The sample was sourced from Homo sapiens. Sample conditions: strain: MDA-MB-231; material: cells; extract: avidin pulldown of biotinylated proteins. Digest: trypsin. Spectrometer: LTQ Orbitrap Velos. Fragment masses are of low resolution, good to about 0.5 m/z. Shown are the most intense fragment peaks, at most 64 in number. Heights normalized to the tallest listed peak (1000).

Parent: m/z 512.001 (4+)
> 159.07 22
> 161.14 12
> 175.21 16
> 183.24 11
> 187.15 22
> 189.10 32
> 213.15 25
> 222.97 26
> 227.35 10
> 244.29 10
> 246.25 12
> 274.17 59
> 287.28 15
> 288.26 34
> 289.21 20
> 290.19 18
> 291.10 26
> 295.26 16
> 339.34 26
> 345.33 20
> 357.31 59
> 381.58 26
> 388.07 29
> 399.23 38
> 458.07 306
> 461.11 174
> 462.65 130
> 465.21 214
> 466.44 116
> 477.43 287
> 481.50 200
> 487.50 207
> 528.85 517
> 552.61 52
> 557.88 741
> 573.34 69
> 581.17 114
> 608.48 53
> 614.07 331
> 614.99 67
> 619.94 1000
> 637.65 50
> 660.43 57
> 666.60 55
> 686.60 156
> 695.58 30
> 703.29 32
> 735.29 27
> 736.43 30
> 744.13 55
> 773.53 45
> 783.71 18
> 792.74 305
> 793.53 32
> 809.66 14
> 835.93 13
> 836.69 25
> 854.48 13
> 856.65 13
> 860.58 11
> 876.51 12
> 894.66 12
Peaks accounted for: 461.11 is y4, 581.17 is y10++, 686.60 is y12++ +PI, 458.07 is y12+++, 744.13 is y13++ +D, 528.85 is y14+++ +P, 557.88 is y15+++ +S, 619.94 is y16+++ +W, 189.10 is b2 +ST, 462.65 is b9-H2O++ or b9-NH3++, 792.74 is y14++ or b14++, 159.07 is imm W
Best hit: STWSPDPIGHNPTH[+57.0215]LSNK, probability 40% or STWSPDPIGH[+57.0215]NPTHLSNK, probability 30% or something else, probability 30%
Observed mass: 2043.975 Da